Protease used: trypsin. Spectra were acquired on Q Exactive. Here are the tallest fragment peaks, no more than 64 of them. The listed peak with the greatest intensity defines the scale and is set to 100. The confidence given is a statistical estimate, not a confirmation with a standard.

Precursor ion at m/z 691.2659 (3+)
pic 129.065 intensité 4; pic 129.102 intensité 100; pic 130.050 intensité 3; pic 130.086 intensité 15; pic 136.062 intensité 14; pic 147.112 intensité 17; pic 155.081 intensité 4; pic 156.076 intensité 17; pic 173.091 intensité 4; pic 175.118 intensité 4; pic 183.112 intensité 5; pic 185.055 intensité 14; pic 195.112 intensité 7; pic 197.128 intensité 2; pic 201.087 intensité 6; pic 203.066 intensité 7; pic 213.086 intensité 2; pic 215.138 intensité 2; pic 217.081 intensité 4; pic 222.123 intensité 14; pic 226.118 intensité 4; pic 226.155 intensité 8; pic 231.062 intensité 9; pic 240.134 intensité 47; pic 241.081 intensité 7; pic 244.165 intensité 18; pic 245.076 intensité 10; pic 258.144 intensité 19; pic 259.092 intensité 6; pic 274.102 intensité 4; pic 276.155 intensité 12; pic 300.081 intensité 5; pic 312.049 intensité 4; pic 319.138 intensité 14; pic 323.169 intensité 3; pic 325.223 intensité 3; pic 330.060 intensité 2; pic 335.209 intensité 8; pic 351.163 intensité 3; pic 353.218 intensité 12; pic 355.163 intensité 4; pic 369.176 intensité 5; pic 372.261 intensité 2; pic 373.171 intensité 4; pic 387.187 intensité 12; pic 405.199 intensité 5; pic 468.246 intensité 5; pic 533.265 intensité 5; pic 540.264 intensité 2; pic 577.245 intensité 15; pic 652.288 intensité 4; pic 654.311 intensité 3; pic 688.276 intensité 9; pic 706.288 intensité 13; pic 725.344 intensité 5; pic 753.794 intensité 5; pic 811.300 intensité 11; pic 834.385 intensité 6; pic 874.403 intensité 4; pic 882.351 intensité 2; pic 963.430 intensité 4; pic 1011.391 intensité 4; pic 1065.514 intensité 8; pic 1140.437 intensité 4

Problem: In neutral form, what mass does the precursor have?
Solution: With 1.00728 as the proton mass, (m/z − 1.00728) × 3 = 2070.776 Da.

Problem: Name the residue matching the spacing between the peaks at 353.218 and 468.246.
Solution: The distance between the peaks is 115.028, which fits the residue mass of aspartate (D), 115.027.

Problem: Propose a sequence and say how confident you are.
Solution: (pyro)-QKIDS(ph)DDDEEKEGDEEK, very strong, 99%

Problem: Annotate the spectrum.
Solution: 147.11 -> y1; 276.16 -> y2; 405.20 -> y3; 577.25 -> y5; 706.29 -> y6; 834.39 -> y7; 963.43 -> y8; 240.13 -> b2; 353.22 -> b3; 468.25 -> b4; 129.10 -> y1-H2O; 130.09 -> y1-NH3; 258.14 -> y2-H2O; 387.19 -> y3-H2O; 688.28 -> y6-H2O; 753.79 -> y13-H3PO4²⁺; 811.30 -> y14-H3PO4²⁺; 222.12 -> b2-H2O; 335.21 -> b3-H2O; 652.29 -> b6-H3PO4; 882.35 -> b8-H3PO4; 1011.39 -> b9-H3PO4; 1140.44 -> b10-H3PO4; 325.22 -> a3; 203.07 -> DD-CO internal; 217.08 -> DE-CO internal; 231.06 -> DD internal; 241.08 -> EE-H2O internal; 245.08 -> DE internal; 259.09 -> EE internal

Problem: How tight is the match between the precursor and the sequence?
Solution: Taking 691.2670 as the calculated m/z, the error equals -1.5 ppm.

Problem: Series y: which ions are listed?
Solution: y1, y2, y3, y5, y6, y7 and y8.

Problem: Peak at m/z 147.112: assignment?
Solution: The peak at m/z 147.112 is y1: the last residue (K), charge 1+.